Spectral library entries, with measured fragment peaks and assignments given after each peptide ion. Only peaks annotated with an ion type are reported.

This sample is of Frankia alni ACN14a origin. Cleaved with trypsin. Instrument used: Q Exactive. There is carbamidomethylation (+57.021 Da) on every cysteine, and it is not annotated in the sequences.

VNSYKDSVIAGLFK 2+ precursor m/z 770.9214
120.081 439 imm F
129.066 62 int. AG
129.102 999 y1-H2O
130.086 247 y1-NH3
136.076 202 imm Y
143.118 64 int. GL-CO
147.113 487 y1
171.113 83 int. GL
186.124 94 a2
197.092 148 b2-NH3
202.082 123 int. NS
214.119 578 b2
242.151 87 int. IAG
276.171 155 y2-H2O
283.140 304 b3-H2O
284.124 57 b3-NH3
292.165 104 int. YK
294.181 768 y2
301.151 485 b3
365.145 55 int. NSY
407.263 103 y3
446.202 94 b4-H2O
464.287 345 y4
535.325 433 y5
539.321 161 y10²⁺
575.283 65 b5-NH3
620.851 88 y11²⁺
648.410 296 y6
664.368 314 y12²⁺
707.344 84 b6
712.875 86 y13-NH3²⁺
721.388 407 y13²⁺
747.486 113 y7
761.919 111 parent-H2O²⁺
762.414 178 parent-NH3²⁺
794.374 67 b7
834.513 334 y8
893.432 136 b8
931.526 94 y9-H2O
949.536 806 y9
988.517 56 b9-H2O
1006.525 94 b9
1077.631 485 y10
1134.579 183 b11
1240.699 159 y11
1247.673 100 b12
1327.733 205 y12
Probability: 0.99

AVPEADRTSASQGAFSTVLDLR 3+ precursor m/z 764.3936
158.092 27 y1-NH3
171.113 169 b2
173.129 243 int. TV-CO
175.119 220 y1
199.108 172 int. PE-CO
201.123 127 int. TV
207.113 44 int. FS-CO
213.160 23 int. VL
216.097 57 int. SQ
227.102 186 int. PE
235.106 24 int. FS
271.176 49 y2-NH3
288.203 999 y2
298.140 71 int. PEA
403.230 106 y3
516.316 239 y4
595.318 26 y11-NH3²⁺
615.383 271 y5
707.689 24 y20³⁺
716.430 369 y6
803.464 796 y7
854.946 72 y16²⁺
939.469 23 y18-NH3²⁺
947.985 188 y18²⁺
950.532 650 y8
998.487 27 b10
1003.494 48 y19-H2O²⁺
1012.506 138 y19²⁺
1021.567 157 y9
1052.029 68 y20-H2O²⁺
1061.032 768 y20²⁺
1078.589 389 y10
1213.581 25 b12
Probability: 0.99

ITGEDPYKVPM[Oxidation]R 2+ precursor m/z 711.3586
112.088 54 imm R-NH3
129.113 17 imm R
136.077 14 imm Y
157.108 26 y1-H2O
159.077 69 int. TG
175.119 239 y1
187.071 43 int. GE
187.144 303 a2
197.129 25 b2-H2O
215.139 345 b2
233.129 83 int. PY-CO
245.077 27 int. ED
254.149 124 b3-H2O
261.124 96 int. PY
270.109 16 int. TGE-H2O
288.121 80 int. TGE
302.098 120 int. GED
355.209 347 y3-CH4SO
383.195 17 b4-H2O
389.220 145 int. PYK
401.206 59 b4
402.183 49 y3-NH3
403.145 267 int. TGED
419.207 467 y3
421.748 161 y7-CH4SO²⁺
453.748 402 y7²⁺
479.265 80 y8-CH4SO²⁺
488.290 50 int. PYKV
498.225 49 b5-H2O
511.260 140 y8²⁺
516.231 200 b5
518.274 195 y4
572.295 280 y10-CH4SO²⁺
582.374 84 y5-CH4SO
595.285 17 y10-H2O²⁺
604.292 278 y10²⁺
622.817 324 y11-CH4SO²⁺
645.815 20 y11-H2O²⁺
646.377 145 y5
654.816 467 y11²⁺
679.360 999 parent-CH4SO²⁺
702.358 73 parent-H2O²⁺
776.357 55 b7
809.431 88 y6
842.489 710 y7-CH4SO
904.444 70 b8
906.486 559 y7
957.511 115 y8-CH4SO
975.518 59 a9
985.512 64 b9-H2O
1003.513 165 b9
1021.513 89 y8
1143.577 179 y10-CH4SO
1150.561 17 y9
1207.579 123 y10
Probability: 0.99